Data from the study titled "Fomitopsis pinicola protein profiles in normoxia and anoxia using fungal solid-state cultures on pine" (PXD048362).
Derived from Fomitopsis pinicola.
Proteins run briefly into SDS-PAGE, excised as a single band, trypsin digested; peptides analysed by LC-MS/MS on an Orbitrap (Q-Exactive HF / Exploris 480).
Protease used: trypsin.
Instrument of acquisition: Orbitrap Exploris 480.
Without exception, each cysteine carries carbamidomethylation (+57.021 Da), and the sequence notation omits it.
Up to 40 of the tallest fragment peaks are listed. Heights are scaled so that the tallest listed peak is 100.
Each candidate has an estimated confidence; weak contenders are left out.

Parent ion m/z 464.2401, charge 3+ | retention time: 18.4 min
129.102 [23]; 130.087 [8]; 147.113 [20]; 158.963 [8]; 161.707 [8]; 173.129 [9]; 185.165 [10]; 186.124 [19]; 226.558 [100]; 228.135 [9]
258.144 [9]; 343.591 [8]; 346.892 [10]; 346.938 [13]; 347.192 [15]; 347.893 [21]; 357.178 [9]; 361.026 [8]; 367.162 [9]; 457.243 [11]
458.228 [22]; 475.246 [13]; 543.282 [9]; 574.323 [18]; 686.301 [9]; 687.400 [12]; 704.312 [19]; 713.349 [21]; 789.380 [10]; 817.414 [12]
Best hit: KSEETELVQAEK (high)
Modified residues: none | Formula: C58H99N15O24 | Calculated monoisotopic mass: 1389.6987 Da | Precursor mass error: -0.2 ppm | Explained intensity: 38% | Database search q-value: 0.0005 | Neutral mass: 1389.698 Da | Residues the ladder does not order: K1-E6, A10-E11
Ion assignments: y1 147.113, y3 347.192, y4 475.246, y5 574.323, y6 687.400, b6 704.312, y1-H2O 129.102, y1-NH3 130.087, y2-H2O 258.144, y4-H2O 457.243, b6-H2O 686.301, prec-H2O+++ 458.228